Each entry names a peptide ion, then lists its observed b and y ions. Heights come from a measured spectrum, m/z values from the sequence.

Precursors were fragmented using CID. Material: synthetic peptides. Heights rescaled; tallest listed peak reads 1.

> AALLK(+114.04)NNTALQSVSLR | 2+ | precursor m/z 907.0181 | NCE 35
1. 1202.6488, 1.00 "y11"
2. 561.3355, 0.77 "y5"
3. 802.4781, 0.69 "y7"
4. 689.3940, 0.62 "y6"
5. 375.2350, 0.55 "y3"
6. 873.5153, 0.54 "y8"
7. 835.9810, 0.47 "y14 2+"
8. 722.8970, 0.45 "y12 2+"
9. 779.4390, 0.44 "y13 2+"
10. 1438.8013, 0.42 "b13"
11. 974.5629, 0.41 "y9"
12. 1088.6058, 0.38 "y10"
13. 611.3875, 0.35 "b5"
14. 1252.7008, 0.34 "b11"
15. 1444.7866, 0.29 "y12"
16. 1124.6422, 0.27 "b10"
17. 1011.5582, 0.22 "b9"
18. 839.4734, 0.18 "b7"
19. 474.3035, 0.15 "y4"
20. 725.4304, 0.15 "b6"
21. 871.4996, 0.14 "y15 2+"
22. 940.5211, 0.14 "b8"
23. 369.2496, 0.12 "b4"
24. 1638.9174, 0.12 "b15"
25. 1339.7328, 0.10 "b12"
26. 544.8066, 0.07 "y10 2+"
27. 1525.8333, 0.06 "b14"
28. 470.7642, 0.05 "b8 2+"
29. 288.2030, 0.04 "y2"
30. 601.8280, 0.04 "y11 2+"
31. 763.4203, 0.04 "b14 2+"
32. 256.1656, 0.03 "b3"
33. 1557.8707, 0.03 "y13"
34. 437.2613, 0.02 "y8 2+"
35. 626.8541, 0.02 "b11 2+"
36. 670.3701, 0.02 "b12 2+"
37. 819.9623, 0.01 "b15 2+"

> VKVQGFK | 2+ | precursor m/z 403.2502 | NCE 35
1. 578.3297, 1.00 "y5"
2. 353.7159, 0.26 "y6 2+"
3. 228.1707, 0.15 "b2"
4. 330.1974, 0.10 "b6 2+"
5. 351.2027, 0.10 "y3"
6. 479.2613, 0.10 "y4"
7. 327.2391, 0.06 "b3"
8. 659.3875, 0.06 "b6"
9. 147.1128, 0.04 "y1"
10. 706.4246, 0.04 "y6"
11. 256.6632, 0.02 "b5 2+"
12. 455.2976, 0.02 "b4"
13. 512.3191, 0.02 "b5"
14. 294.1812, 0.01 "y2"

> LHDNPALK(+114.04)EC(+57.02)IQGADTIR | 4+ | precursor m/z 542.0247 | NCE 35
1. 759.3907, 1.00 "y12 2+"
2. 703.3483, 0.54 "b11 2+"
3. 632.3362, 0.29 "y6"
4. 702.8486, 0.27 "y11 2+"
5. 760.3948, 0.25 "y7"
6. 324.6586, 0.23 "b6 2+"
7. 381.2007, 0.23 "b7 2+"
8. 480.2201, 0.20 "b4"
9. 502.2696, 0.19 "b8 2+"
10. 511.9208, 0.19 "b12 3+"
11. 581.7797, 0.19 "y10 2+"
12. 648.3100, 0.17 "b6"
13. 504.2776, 0.14 "y4"
14. 289.1401, 0.13 "b5 2+"
15. 506.5962, 0.11 "y12 3+"
16. 468.9015, 0.09 "y11 3+"
17. 517.2584, 0.09 "y9 2+"
18. 761.3940, 0.09 "b7"
19. 530.9280, 0.07 "b13 3+"
20. 646.8062, 0.07 "b10 2+"
21. 767.3776, 0.07 "b12 2+"
22. 566.7909, 0.06 "b9 2+"
23. 316.6718, 0.04 "y6 2+"
24. 437.2431, 0.04 "y8 2+"
25. 530.2753, 0.04 "y13 3+"
26. 554.6070, 0.04 "b14 3+"
27. 575.3148, 0.04 "y5"
28. 795.8883, 0.04 "b13 2+"
29. 389.2507, 0.03 "y3"
30. 288.2030, 0.02 "y2"
31. 562.6262, 0.02 "y14 3+"
32. 592.9493, 0.02 "b15 3+"
33. 626.6318, 0.02 "b16 3+"
34. 664.3265, 0.02 "b17 3+"
35. 366.1772, 0.01 "b3"
36. 431.5399, 0.01 "b10 3+"
37. 577.2729, 0.01 "b5"
38. 684.6691, 0.01 "y17 3+"
39. 794.9092, 0.01 "y13 2+"

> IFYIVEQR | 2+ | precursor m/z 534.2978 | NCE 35
1. 807.4359, 1.00 "y6"
2. 424.2231, 0.33 "b3"
3. 261.1598, 0.31 "b2"
4. 644.3726, 0.30 "y5"
5. 432.2201, 0.23 "y3"
6. 303.1775, 0.20 "y2"
7. 636.3755, 0.13 "b5"
8. 404.2216, 0.08 "y6 2+"
9. 477.7558, 0.05 "y7 2+"
10. 765.4182, 0.05 "b6"
11. 175.1190, 0.03 "y1"
12. 893.4767, 0.03 "b7"
13. 954.5043, 0.03 "y7"

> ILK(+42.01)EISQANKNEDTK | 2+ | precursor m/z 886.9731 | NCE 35
1. 1525.7856, 1.00 "b13"
2. 1134.5386, 0.88 "y10"
3. 773.8890, 0.68 "y13 2+"
4. 919.4479, 0.42 "y8"
5. 848.4108, 0.35 "y7"
6. 1247.6227, 0.33 "y11"
7. 1376.6652, 0.25 "y12"
8. 526.3235, 0.24 "b4"
9. 606.2729, 0.21 "y5"
10. 830.4310, 0.21 "y14 2+"
11. 397.2809, 0.18 "b3"
12. 854.4982, 0.18 "b7"
13. 1410.7587, 0.18 "b12"
14. 925.5353, 0.14 "b8"
15. 1047.5065, 0.14 "y9"
16. 734.3679, 0.13 "y6"
17. 639.4076, 0.12 "b5"
18. 363.1874, 0.09 "y3"
19. 763.3965, 0.07 "b13 2+"
20. 1546.7708, 0.07 "y13"
21. 813.9203, 0.06 "b14 2+"
22. 1167.6732, 0.06 "b10"
23. 1626.8334, 0.06 "b14"
24. 492.2300, 0.05 "y4"
25. 1039.5782, 0.05 "b9"
26. 1281.7162, 0.05 "b11"
27. 624.3149, 0.04 "y11 2+"
28. 688.8362, 0.04 "y12 2+"
29. 460.2276, 0.03 "y8 2+"
30. 584.3402, 0.03 "b10 2+"
31. 641.3617, 0.03 "b11 2+"
32. 726.4396, 0.03 "b6"
33. 248.1605, 0.02 "y2"
34. 705.8830, 0.02 "b12 2+"

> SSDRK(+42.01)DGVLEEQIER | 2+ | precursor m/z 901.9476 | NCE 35
1. 1072.5634, 1.00 "y9"
2. 731.3318, 0.97 "b6"
3. 757.4021, 0.69 "y12 2+"
4. 674.3468, 0.19 "y5"
5. 1129.5483, 0.17 "b10"
6. 887.4218, 0.14 "b8"
7. 1258.5909, 0.14 "b11"
8. 916.4734, 0.12 "y7"
9. 545.3042, 0.11 "y4"
10. 1628.8239, 0.10 "y13"
11. 803.3893, 0.07 "y6"
12. 1187.5902, 0.07 "y10"
13. 1000.5058, 0.06 "b9"
14. 1357.6958, 0.06 "y11"
15. 446.1994, 0.04 "b4"
16. 616.3049, 0.03 "b5"
17. 814.8917, 0.03 "b14 2+"
18. 858.4316, 0.03 "y14 2+"
19. 1015.5419, 0.03 "y8"
20. 1386.6495, 0.03 "b12"
21. 788.3533, 0.02 "b7"
22. 1499.7336, 0.02 "b13"
23. 304.1616, 0.01 "y2"
24. 417.2456, 0.01 "y3"
25. 500.7565, 0.01 "b9 2+"
26. 629.7991, 0.01 "b11 2+"

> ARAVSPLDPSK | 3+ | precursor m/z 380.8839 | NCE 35
1. 328.6843, 1.00 "y6 2+"
2. 485.2831, 0.50 "b5"
3. 446.2245, 0.41 "y4"
4. 348.2136, 0.34 "b7 2+"
5. 291.6715, 0.22 "b6 2+"
6. 331.1976, 0.19 "y3"
7. 243.1452, 0.18 "b5 2+"
8. 405.7271, 0.18 "b8 2+"
9. 656.3614, 0.17 "y6"
10. 372.2003, 0.14 "y7 2+"
11. 398.2510, 0.10 "b4"
12. 559.3086, 0.10 "y5"
13. 223.6159, 0.03 "y4 2+"
14. 234.1448, 0.02 "y2"
15. 166.1024, 0.01 "y3 2+"
16. 695.4199, 0.01 "b7"

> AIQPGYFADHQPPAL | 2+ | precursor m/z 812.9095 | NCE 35
1. 1312.6321, 1.00 "y12"
2. 656.8196, 0.63 "y12 2+"
3. 720.8489, 0.41 "y13 2+"
4. 747.3622, 0.32 "b14 2+"
5. 711.8437, 0.18 "b13 2+"
6. 397.2445, 0.17 "y4"
7. 1228.5746, 0.17 "b11"
8. 995.4945, 0.16 "y9"
9. 313.1870, 0.12 "b3"
10. 777.3930, 0.12 "b7"
11. 848.4301, 0.11 "b8"
12. 630.3246, 0.08 "b6"
13. 663.3173, 0.05 "b12 2+"
14. 662.3621, 0.04 "y6"
15. 300.1918, 0.03 "y3"
16. 1158.5579, 0.03 "y10"
17. 1215.5793, 0.03 "y11"
18. 1325.6273, 0.03 "b12"
19. 525.3031, 0.02 "y5"
20. 963.4570, 0.02 "b9"
21. 1100.5160, 0.02 "b10"
22. 614.7909, 0.01 "b11 2+"

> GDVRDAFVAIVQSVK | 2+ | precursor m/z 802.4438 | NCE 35
1. 716.4196, 1.00 "y13 2+"
2. 773.9330, 0.14 "y14 2+"
3. 1044.5472, 0.03 "b10"
4. 560.3402, 0.02 "y5"
5. 666.8853, 0.02 "y12 2+"
6. 729.3910, 0.02 "b14 2+"
7. 744.4614, 0.02 "y7"
8. 860.4261, 0.02 "b8"
9. 931.4632, 0.02 "b9"
10. 1143.6157, 0.02 "b11"
11. 522.7773, 0.01 "b10 2+"
12. 673.4243, 0.01 "y6"
13. 843.5298, 0.01 "y8"
14. 1061.6354, 0.01 "y10"

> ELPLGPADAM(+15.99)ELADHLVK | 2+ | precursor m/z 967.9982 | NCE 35
1. 846.9349, 1.00 "y16 2+"
2. 741.8665, 0.16 "y14 2+"
3. 1425.7042, 0.10 "y13"
4. 1142.5874, 0.08 "y10"
5. 1482.7257, 0.07 "y14"
6. 713.3558, 0.05 "y13 2+"
7. 496.3242, 0.04 "y4"
8. 894.9455, 0.04 "b17 2+"
9. 903.4769, 0.04 "y17 2+"
10. 924.5149, 0.03 "y8"
11. 1257.6144, 0.03 "y11"
12. 510.2922, 0.02 "b5"
13. 611.3511, 0.02 "y5"
14. 682.3882, 0.02 "y6"
15. 793.4091, 0.02 "b8"
16. 795.4723, 0.02 "y7"
17. 1071.5503, 0.02 "y9"
18. 1439.6722, 0.01 "b14"